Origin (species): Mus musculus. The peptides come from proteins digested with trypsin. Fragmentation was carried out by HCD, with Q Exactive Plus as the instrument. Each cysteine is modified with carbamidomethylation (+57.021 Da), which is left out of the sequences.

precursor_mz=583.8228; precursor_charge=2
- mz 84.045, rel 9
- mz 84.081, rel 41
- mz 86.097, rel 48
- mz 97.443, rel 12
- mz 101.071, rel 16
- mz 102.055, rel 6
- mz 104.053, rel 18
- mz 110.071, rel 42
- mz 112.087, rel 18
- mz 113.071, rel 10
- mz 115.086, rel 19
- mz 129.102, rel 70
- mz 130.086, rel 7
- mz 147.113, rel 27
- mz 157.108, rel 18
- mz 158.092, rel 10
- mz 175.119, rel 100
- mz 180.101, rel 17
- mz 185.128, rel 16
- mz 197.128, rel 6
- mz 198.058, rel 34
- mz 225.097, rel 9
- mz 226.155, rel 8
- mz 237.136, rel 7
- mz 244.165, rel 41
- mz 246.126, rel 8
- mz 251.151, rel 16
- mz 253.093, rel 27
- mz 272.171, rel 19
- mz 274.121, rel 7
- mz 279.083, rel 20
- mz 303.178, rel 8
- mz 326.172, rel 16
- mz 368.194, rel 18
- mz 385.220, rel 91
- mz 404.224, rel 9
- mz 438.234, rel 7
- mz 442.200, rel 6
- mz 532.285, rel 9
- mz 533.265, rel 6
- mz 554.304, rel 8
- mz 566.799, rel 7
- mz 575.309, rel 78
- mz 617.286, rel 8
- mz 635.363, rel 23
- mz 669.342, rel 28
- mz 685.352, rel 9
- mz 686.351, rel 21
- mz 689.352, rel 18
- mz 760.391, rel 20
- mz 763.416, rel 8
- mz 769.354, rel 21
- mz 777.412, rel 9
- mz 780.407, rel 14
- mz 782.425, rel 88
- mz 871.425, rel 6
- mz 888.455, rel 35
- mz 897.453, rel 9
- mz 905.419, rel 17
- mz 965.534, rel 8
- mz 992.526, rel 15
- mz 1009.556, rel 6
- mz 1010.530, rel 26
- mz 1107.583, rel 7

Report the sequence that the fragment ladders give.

Charge 2+ and m/z 583.8228 put the neutral mass of the precursor at 1165.631 Da.

With water plus a proton (19.018) as the starting point, the y ladder from the C-terminus reads:
y1 175.119: +156.101 = R
y(n) 404.224: +229.105 = a gap, perhaps Q + T
y(n) 532.285: +128.061 = Q
y(n) 669.342: +137.057 = H
y(n) 782.425: +113.083 = L/I
y(n) 897.453: +115.028 = D
y(n) 1010.530: +113.077 = L/I
From: last y ion; to: whole peptide (MH+); difference: 156.11 = R

Beginning at a proton (1.007), read the b ions from the N-terminus:
b(n) 385.220: +384.213 = a gap, not read here
b(n) 635.363: +250.143 = a gap, perhaps H + L/I
b(n) 763.416: +128.053 = Q
b(n) 992.526: +229.110 = a gap, perhaps Q + T
Taking water and the last b ion from MH+ leaves 156.10 = R

Putting the steps together: RLDLHQ[229.110 Da]R. This is not a full sequence. Each L may be isoleucine.

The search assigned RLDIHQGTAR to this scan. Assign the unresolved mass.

229.110: GTA, 229.106 by calculation
The whole peptide comes to 1165.632 Da, against 1165.631 measured.

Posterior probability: 0.99
Peaks accounted for: y1 (175.12), y4 (404.22), y5 (532.29), y6 (669.34), y7 (782.43), y8 (897.45), y9 (1010.53), b3 (385.22), b5 (635.36), b6 (763.42), b9 (992.53), y1-H2O (157.11), y1-NH3 (158.09), y6-H2O^2+ (326.17), b3-NH3 (368.19), parent-NH3^2+ (575.31), int(IH) (251.15), imm. Q-NH3 (84.05), imm. L/I (86.10), imm. Q (101.07), imm. H (110.07), imm. R-NH3 (112.09)